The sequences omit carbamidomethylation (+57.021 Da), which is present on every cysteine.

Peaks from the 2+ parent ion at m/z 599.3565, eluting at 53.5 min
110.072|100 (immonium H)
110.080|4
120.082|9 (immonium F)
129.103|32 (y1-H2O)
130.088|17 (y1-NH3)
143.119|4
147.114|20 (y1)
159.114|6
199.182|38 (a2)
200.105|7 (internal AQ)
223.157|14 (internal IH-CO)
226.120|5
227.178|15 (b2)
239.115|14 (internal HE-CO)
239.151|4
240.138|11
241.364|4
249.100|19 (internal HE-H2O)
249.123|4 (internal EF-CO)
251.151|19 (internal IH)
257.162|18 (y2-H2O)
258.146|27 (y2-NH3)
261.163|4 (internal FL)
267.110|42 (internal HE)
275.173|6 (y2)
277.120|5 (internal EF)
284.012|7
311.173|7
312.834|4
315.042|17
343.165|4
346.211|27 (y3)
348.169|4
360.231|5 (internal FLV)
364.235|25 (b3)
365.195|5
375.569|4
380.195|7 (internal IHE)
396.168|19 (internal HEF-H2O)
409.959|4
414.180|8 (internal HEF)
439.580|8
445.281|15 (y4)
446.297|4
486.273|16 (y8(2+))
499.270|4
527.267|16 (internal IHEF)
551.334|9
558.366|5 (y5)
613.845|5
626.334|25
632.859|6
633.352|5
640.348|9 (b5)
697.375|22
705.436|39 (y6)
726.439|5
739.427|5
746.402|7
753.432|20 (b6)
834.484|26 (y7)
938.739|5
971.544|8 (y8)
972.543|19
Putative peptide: IIHEFLVAQK
Assignment confidence: near certain
Modified residues: none
Precursor error: +5.6 ppm
Share of listed intensity explained: 75%
Cleavages seen: 8 of 9
Order taken from the database: none

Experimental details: The sample is from Homo sapiens. MS2 fragmentation method: HCD.